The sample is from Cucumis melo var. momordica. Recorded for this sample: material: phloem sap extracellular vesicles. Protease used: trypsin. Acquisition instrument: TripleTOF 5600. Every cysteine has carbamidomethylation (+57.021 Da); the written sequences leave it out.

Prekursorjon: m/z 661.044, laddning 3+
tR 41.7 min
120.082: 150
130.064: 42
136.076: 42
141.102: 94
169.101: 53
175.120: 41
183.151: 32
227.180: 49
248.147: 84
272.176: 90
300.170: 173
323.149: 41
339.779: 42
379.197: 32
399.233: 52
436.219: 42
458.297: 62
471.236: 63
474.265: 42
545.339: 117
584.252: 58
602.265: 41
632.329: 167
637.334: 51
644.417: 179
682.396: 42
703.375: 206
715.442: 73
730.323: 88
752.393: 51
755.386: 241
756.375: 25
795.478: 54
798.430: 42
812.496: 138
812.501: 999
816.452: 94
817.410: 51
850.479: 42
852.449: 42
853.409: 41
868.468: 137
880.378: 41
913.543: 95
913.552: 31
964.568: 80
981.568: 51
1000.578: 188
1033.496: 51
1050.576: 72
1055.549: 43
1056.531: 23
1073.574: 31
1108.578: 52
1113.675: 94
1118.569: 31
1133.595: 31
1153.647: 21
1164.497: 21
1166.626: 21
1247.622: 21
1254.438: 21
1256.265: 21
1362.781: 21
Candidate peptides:
1. IWVGQNGLLSTPAVSAVIR (99%)
PTMs: none; Molecular formula: C90H149N25O25; Explained intensity: 52%; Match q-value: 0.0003; Source protein: phosphoglucomutase (alpha-D-glucose-1,6-bisphosphate-dependent) (E5676_scaffold426G00420, A0A5D3E3W5); Organism: Cucumis melo; Neutral mass: 1980.110 Da; Residues the ladder does not order: I1-W2, G4-G7, S15-I18
Peak labels: 175.120: y1, 545.339: y5, 644.417: y6, 715.442: y7, 812.501: y8, 913.543: y9, 1000.578: y10, 1113.675: y11, 300.170: b2, 399.233: b3, 755.386: b7, 868.468: b8, 981.568: b9, 795.478: y8-17, 1050.576: b10-18, 272.176: a2, 471.236: int WVGQ